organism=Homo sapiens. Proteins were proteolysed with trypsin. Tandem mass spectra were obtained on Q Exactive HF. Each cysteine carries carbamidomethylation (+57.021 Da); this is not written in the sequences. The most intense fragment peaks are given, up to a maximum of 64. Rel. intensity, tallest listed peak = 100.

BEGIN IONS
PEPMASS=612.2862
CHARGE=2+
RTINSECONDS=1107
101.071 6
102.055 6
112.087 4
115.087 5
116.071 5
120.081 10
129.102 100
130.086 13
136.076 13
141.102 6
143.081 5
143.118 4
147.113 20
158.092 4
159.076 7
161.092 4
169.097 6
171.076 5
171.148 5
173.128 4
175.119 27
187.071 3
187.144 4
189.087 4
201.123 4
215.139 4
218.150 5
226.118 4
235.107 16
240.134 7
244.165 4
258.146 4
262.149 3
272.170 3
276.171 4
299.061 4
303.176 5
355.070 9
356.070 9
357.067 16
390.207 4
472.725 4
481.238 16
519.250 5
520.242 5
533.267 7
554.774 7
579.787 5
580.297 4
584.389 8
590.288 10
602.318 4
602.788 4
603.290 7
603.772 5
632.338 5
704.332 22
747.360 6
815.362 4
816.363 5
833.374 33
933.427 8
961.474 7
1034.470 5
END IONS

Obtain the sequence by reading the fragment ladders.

For the precursor at m/z 612.2862 in charge state 2+, the neutral mass is 1222.558 Da.

y series read C-terminus first; origin at water plus a proton (19.018):
y1 175.119: +156.101 = R
y2 262.149: +87.030 = S
y3 390.207: +128.058 = Q
y4 519.250: +129.043 = E
y5 590.288: +71.038 = A
y6 704.332: +114.044 = N
y7 833.374: +129.042 = E
y8 961.474: +128.100 = K
Going from the last y ion to the whole peptide (MH+): 262.09 = a gap, perhaps D + F, or M + M

What the steps support is <gap 262.09>KENAEQSR; they leave the rest open.

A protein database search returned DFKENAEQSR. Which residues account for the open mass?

262.09: DF, 262.095 by calculation
Its calculated mass is 1222.558 Da, and the precursor gives 1222.558.

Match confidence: 99%
Peak identities: 101.071 = Q immonium | 102.055 = E immonium | 112.087 = R-NH3 immonium | 120.081 = F immonium | 158.092 = y1-NH3 | 175.119 = y1 | 235.107 = a2 | 262.149 = y2 | 390.207 = y3 | 472.725 = y8-NH3++ | 481.238 = y8++ | 519.250 = y4 | 520.242 = b4 | 554.774 = y9++ | 590.288 = y5 | 603.772 = prec-NH3++ | 704.332 = y6 | 815.362 = y7-H2O | 816.363 = b7-H2O | 833.374 = y7 | 961.474 = y8